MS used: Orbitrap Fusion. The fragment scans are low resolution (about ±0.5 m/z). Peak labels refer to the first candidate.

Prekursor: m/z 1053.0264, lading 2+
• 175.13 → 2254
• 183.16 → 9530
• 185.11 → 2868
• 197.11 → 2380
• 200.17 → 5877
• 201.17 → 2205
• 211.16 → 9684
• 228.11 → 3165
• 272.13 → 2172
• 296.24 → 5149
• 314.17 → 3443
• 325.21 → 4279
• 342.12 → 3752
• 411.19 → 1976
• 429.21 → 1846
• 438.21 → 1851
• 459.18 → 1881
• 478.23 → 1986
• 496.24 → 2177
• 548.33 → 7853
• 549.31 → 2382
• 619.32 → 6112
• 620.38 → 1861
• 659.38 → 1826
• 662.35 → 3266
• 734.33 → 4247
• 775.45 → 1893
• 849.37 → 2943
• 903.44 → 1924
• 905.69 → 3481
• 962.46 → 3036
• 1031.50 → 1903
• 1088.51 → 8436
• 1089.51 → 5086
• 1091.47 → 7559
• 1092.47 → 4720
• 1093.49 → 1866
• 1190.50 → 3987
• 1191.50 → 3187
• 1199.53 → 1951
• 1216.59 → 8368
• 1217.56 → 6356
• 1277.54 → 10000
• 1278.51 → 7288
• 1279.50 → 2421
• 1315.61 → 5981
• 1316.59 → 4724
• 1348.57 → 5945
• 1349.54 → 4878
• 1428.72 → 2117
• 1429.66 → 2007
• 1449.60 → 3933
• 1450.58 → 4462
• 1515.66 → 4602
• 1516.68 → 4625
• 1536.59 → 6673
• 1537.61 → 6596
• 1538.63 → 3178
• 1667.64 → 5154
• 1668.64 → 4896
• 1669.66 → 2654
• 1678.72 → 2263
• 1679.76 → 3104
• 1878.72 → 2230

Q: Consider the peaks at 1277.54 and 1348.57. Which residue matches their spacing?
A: Measured gap 71.03 versus residue mass 71.04: a match to alanine (A).

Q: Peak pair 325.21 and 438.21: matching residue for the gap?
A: That is a gap of 113.00, so it matches leucine or isoleucine (L/I) (residue mass 113.08).

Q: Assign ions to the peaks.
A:
185.11,y1 +R[+10.0083]
272.13,y2 +S
548.33,y4 +LY
619.32,y5 +A
734.33,y6 +D
849.37,y7 +D
962.46,y8 +I
1091.47,y9 +E
1190.50,y10 +V
1277.54,y11 +S
1348.57,y12 +A
1449.60,y13 +T
1536.59,y14 +S
1667.64,y15 +M
228.11,b2 +NL
325.21,b3 +P
438.21,b4 +I
200.17,a2
549.31,y4 isotope
620.38,y5 isotope
1092.47,y9 isotope
1191.50,y10 isotope
1278.51,y11 isotope
1349.54,y12 isotope
1450.58,y13 isotope
1537.61,y14 isotope
1668.64,y15 isotope

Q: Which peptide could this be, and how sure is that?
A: NLPIMSTASVEIDDALYSR[+10.0083]
Probability correct: 99%
Other contenders: nothing close

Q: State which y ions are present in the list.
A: y1, y2, y4, y5, y6, y7, y8, y9, y10, y11, y12, y13, y14 and y15.

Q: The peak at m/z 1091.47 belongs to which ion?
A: That peak, m/z 1091.47, is y9: the last 9 residues (EIDDALYSR), charge 1+.